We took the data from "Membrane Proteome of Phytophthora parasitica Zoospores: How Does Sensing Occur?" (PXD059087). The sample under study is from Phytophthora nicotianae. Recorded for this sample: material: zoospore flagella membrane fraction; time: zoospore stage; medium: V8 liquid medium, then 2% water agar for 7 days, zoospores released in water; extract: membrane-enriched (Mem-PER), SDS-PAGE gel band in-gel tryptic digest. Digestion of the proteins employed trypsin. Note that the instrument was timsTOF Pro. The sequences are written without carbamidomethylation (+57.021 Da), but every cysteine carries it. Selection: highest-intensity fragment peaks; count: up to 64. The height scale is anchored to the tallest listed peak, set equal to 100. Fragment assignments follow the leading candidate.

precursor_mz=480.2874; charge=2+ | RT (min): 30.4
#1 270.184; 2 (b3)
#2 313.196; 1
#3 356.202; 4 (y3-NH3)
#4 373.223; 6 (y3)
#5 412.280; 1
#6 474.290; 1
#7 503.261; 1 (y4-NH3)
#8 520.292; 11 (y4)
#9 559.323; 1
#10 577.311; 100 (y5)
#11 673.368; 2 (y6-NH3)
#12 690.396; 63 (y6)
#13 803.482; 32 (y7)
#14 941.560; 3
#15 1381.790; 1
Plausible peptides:
1. GVLLGFPTR, probability 99%
Modified residues: none; Formula: C45H74N12O11; Theoretical neutral mass: 958.5600 Da; Matched intensity: 96%; Cleavages seen: 5 of 8; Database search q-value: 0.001; Cleavage: one end was not made by the enzyme; Residues whose order the peaks leave open: G1-V2, P7-R9